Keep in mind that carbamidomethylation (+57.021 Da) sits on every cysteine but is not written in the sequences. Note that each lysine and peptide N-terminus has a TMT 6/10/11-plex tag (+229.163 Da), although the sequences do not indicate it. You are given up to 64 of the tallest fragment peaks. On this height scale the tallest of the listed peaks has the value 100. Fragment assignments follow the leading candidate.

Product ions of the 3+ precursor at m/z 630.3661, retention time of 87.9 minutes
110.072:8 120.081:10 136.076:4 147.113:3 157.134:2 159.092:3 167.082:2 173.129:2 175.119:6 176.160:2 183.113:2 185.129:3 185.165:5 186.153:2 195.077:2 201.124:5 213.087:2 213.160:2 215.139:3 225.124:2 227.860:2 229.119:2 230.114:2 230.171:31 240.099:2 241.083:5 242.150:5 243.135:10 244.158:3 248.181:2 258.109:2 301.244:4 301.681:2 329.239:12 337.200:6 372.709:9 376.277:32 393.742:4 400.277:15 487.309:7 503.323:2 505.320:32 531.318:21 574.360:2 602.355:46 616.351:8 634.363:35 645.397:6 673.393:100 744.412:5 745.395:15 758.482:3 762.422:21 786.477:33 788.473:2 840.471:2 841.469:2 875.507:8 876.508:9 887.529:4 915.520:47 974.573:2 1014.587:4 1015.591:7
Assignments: 376.277 is y1+, 505.320 is y2+, 634.363 is y3+, 762.422 is y4+, 875.507 is y5+, 974.573 is y6+, 329.239 is b1+, 400.277 is b2+, 531.318 is b3+, 602.355 is b4+, 673.393 is b5+, 786.477 is b6+, 915.520 is b7+, 1014.587 is b8+, 487.309 is y2-H2O+, 244.158 is y2-H2O++, 616.351 is y3-H2O+, 744.412 is y4-H2O+, 745.395 is y4-NH3+, 372.709 is y4-H2O++, 301.244 is a1+, 503.323 is a3+, 574.360 is a4+, 645.397 is a5+, 758.482 is a6+, 887.529 is a7+, 157.134 is int AL-CO, 185.129 is int AL, 185.165 is int VL-CO, 201.124 is int EV-CO, 213.160 is int VL, 215.139 is int LE-CO, 225.124 is int LE-H2O, 229.119 is int EV, 230.114 is int QE-CO, 240.099 is int QE-H2O, 242.150 is int LQ, 243.135 is int LE, 258.109 is int QE, 230.171 is cleaved tag, 876.508 is y5+ isotope
Peptide: VAMAALEVLQEEK [99%]
Modifications: only the fixed ones
Elemental formula: C78[13C]8H147N17[15N]2O25S
Calculated mass: 1888.0745 Da
Share of listed intensity explained: 87%
Bonds covered: 12 of 12
Neutral mass: 1888.076 Da
Order not fixed by the main ion series: none

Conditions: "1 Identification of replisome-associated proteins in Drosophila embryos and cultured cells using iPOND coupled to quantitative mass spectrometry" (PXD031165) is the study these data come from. This one is from Drosophila melanogaster. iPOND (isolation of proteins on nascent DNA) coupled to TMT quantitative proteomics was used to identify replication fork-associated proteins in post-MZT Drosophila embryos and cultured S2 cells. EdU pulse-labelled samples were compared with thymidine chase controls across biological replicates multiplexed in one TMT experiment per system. Sample conditions: extract: iPOND streptavidin pull-down of EdU-labelled nascent chromatin; multiplexed conditions: EdU pulse and thymidine chase replicates. The digest was prepared with trypsin. MS2 fragmentation method: HCD.